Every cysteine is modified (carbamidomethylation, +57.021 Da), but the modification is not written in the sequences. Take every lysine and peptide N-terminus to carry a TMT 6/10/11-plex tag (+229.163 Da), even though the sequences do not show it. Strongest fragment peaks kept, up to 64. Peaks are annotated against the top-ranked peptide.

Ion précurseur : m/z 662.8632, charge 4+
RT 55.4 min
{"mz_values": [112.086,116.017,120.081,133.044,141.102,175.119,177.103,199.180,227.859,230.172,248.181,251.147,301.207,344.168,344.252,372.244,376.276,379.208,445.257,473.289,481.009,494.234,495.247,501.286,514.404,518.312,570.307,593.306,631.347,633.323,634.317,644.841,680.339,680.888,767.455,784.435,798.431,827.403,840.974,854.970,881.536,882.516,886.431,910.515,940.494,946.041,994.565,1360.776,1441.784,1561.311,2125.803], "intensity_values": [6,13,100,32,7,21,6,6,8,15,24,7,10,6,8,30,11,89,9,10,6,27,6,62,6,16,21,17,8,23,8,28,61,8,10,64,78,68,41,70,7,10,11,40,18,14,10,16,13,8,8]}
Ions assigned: 175.119 (y1 +R); 379.208 (y3 +GF); 494.234 (y4 +D); 593.306 (y5 +V); 680.339 (y6 +S); 827.403 (y7 +F); 940.494 (y8 +I); 1360.776 (y12); 680.888 (y12++); 910.515 (y16++); 946.041 (y17++ +A); 994.565 (y18++ +P); 301.207 (b1 +A); 372.244 (b2 +A); 501.286 (b3 +E); 886.431 (b7); 644.841 (b10++ +FVR); 798.431 (b13++ +PPL); 854.970 (b14++ +I); 344.252 (a2); 473.289 (a3); 112.086 (immonium R-NH3); 120.081 (immonium F); 133.044 (immonium C(cam)); 230.172 (intact tag)
Best candidate: AAECPAGFVRPPLIIFSVDGFR 99%
Mods: only the fixed ones
Precursor mass error: +3.4 ppm
Matched intensity: 71%
Taxon: Homo sapiens
Measured neutral mass: 2647.424 Da

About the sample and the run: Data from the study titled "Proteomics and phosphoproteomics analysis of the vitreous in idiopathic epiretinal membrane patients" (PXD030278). The sample material stems from Homo sapiens. Experimental condition: material: vitreous humor. Cleaved with trypsin. MS2 spectra: HCD, acquired on Orbitrap Exploris 480.